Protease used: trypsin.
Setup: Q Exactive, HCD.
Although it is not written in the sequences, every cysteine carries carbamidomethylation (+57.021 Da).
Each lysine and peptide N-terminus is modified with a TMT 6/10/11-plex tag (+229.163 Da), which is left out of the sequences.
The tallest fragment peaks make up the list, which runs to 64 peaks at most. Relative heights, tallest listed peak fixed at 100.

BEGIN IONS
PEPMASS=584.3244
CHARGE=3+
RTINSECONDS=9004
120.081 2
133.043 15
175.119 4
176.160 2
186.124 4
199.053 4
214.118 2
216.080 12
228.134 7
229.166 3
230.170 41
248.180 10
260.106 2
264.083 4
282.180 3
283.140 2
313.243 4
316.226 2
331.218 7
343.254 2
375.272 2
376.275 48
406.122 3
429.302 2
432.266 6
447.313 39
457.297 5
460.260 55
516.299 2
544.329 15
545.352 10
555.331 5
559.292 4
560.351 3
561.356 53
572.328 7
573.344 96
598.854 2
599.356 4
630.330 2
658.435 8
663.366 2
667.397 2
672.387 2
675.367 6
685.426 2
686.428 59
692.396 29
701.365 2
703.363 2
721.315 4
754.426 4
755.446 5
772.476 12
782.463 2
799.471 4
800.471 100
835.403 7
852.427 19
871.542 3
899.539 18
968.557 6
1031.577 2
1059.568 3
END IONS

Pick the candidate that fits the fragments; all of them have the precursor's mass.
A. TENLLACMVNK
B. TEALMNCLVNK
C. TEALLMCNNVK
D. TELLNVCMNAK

TELLNVCMNAK, candidate D.

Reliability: 0.99
Annotation:
133.04 → imm C(cam)
186.12 → NV-CO internal
214.12 → NV internal
228.13 → LN internal
230.17 → cleaved tag
260.11 → VC internal
331.22 → b1
376.28 → y1
406.12 → CMN internal
429.30 → y2-H2O
432.27 → a2
447.31 → y2
460.26 → b2
544.33 → y3-NH3
545.35 → a3
555.33 → b3-H2O
561.36 → y3
573.34 → b3
658.44 → a4
675.37 → y4-NH3
686.43 → b4
692.40 → y4
772.48 → a5
782.46 → b5-H2O
800.47 → b5
835.40 → y5-NH3
852.43 → y5
871.54 → a6
899.54 → b6
1031.58 → a7
1059.57 → b7